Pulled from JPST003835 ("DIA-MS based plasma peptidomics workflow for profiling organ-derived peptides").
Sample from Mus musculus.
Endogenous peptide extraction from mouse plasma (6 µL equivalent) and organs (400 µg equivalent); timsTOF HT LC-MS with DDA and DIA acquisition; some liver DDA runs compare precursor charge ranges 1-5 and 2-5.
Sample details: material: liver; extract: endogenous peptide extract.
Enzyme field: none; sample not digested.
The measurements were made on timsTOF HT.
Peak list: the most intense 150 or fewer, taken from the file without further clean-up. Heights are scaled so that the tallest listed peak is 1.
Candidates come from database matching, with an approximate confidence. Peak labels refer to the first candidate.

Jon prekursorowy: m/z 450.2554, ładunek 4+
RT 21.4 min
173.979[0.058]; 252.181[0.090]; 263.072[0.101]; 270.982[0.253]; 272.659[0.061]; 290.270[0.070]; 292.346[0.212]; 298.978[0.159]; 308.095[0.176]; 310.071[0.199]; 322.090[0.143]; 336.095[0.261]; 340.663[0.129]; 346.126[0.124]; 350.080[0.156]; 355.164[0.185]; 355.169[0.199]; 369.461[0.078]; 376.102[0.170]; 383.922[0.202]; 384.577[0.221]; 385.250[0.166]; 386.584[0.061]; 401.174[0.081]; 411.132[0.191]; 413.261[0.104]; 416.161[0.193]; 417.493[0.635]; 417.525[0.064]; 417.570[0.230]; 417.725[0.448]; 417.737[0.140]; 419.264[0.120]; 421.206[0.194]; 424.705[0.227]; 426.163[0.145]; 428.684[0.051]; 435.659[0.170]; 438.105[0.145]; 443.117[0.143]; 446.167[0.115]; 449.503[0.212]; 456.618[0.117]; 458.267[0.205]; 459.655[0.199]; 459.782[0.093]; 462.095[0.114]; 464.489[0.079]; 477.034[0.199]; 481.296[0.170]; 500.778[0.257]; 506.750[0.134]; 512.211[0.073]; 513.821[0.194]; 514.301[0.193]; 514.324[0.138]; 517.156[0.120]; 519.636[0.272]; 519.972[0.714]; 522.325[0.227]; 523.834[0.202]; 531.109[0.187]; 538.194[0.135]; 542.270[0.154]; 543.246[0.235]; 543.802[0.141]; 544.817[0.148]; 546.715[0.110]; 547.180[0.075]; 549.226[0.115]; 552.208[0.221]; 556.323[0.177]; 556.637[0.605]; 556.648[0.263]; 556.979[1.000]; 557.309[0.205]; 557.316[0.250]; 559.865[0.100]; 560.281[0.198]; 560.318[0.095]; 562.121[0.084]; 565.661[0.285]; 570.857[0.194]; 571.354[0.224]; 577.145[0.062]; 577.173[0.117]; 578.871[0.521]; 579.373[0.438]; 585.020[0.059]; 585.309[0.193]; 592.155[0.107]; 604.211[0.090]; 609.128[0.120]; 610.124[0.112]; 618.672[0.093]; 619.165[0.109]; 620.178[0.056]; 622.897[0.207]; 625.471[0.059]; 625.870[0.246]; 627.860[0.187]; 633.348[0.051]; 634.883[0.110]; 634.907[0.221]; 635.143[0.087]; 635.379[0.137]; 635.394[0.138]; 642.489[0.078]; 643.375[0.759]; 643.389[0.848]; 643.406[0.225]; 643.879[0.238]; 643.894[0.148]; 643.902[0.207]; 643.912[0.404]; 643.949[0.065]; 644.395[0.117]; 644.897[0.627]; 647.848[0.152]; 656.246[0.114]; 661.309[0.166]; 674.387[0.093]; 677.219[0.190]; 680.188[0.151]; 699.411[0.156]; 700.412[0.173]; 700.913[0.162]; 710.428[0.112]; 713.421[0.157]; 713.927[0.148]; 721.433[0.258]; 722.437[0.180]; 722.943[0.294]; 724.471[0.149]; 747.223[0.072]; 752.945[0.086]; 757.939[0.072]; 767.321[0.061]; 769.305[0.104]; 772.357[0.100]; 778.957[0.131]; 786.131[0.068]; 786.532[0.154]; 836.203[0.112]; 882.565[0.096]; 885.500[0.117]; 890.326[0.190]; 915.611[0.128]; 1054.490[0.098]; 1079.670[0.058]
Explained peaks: y6-NH3^2 = 385.250, y12^3 = 481.296, b9^2 = 506.750, y8-NH3^2 = 513.821, y8-NH3^2 iso1 = 514.324, y13^3 = 519.636, y8^2 = 522.325, y9^2 = 578.871, y9^2 iso1 = 579.373, y10-NH3^2 = 634.883, y10-NH3^2 iso1 = 635.379, y10^2 = 643.389, y10^2 iso1 = 643.894, y12^2 = 721.433, y13^2 = 778.957
Best candidate: (ac)-AQDGVELEKSVRRLR
Match confidence: fairly confident
PTMs: acetylation on the N-terminus | Formula: C75H132N26O25 | Precursor error: +3.8 ppm | Intensity explained: 14% | Bonds covered: 6 of 14 | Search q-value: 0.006 | From protein: Shiftless antiviral inhibitor of ribosomal frameshifting protein homolog (Shfl, Q8CAK3) | Location: 2-16 | Protein's organism: Mus musculus